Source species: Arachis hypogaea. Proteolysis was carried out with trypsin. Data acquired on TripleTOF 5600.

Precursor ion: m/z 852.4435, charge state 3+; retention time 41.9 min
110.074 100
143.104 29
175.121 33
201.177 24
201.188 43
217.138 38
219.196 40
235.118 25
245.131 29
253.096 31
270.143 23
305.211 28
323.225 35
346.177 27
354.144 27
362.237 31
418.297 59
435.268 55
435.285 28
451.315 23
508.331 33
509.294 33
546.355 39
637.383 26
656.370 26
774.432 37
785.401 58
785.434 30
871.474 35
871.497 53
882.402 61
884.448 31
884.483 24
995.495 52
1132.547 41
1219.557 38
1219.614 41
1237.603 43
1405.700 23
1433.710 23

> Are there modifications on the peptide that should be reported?
Yes, list an iTRAQ 8-plex tag on the N-terminus and carbamidomethylation on C14.

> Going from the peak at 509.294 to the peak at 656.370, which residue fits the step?
The gap comes to 147.076. The residue that fits is phenylalanine (F), residue mass 147.068.

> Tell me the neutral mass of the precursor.
From (m/z − 1.00728) × 3 we get 2554.309 Da.

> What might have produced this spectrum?
[+304.2054]-GFFEVTHDVSHLTC[+57.0215]ADFLR, confident, 99%

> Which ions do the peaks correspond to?
imm. H = 110.074; y7 = 882.402; b4 = 785.401; y3 = 435.268; y8 = 995.495; b8 = 1237.603; y9 = 1132.547; b8-18 = 1219.614; b2 = 509.294; y1 = 175.121; b1 = 362.237; whole tag = 305.211; b3 = 656.370; b5 = 884.483; b10-18 = 1405.700; y12 = 1433.710

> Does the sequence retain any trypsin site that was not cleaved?
No missed sites.